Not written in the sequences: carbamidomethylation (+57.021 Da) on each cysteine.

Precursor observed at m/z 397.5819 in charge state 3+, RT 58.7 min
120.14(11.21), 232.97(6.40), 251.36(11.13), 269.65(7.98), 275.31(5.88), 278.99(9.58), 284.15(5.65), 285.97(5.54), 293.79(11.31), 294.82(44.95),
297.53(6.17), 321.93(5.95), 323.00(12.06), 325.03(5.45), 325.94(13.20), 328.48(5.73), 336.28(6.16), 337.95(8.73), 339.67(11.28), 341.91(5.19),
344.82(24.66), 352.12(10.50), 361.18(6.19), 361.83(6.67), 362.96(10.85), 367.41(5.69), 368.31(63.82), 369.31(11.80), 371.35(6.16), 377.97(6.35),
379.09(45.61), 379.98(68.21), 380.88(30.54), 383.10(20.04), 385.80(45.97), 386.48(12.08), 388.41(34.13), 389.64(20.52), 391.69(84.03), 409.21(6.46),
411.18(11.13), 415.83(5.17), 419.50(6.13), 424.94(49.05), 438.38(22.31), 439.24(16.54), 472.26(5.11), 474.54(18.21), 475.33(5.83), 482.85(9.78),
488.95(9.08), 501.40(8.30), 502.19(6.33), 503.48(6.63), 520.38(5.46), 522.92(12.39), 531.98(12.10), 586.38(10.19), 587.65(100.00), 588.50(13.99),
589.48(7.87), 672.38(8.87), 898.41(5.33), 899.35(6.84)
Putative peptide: QDVIFSLLKK
Certainty: 99%
Chemical formula: C56H95N13O15; Share of listed intensity explained: 36%; Bonds covered: 8 of 9; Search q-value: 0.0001; Neutral mass: 1189.724 Da; Order not shown by the fragments: none
Explained peaks: [(120.14, "immonium F"), (251.36, "y4++"), (275.31, "y2"), (294.82, "y5++"), (368.31, "y6++"), (371.35, "y3-NH3"), (388.41, "y3"), (391.69, "p-H2O+++"), (424.94, "y7++"), (438.38, "b4-H2O"), (474.54, "y8++"), (501.40, "y4"), (522.92, "b9++ or y9-H2O++"), (531.98, "y9++"), (672.38, "b6-H2O")]

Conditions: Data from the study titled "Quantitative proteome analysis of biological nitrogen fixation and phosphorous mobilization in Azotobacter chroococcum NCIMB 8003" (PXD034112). Sample conditions: organism: Azotobacter chroococcum; strain: NCIMB 8003; material: cells. For digestion, trypsin was used. Fragmentation by CID; spectra measured on Orbitrap Fusion. The fragment scans are low resolution (about ±0.5 m/z).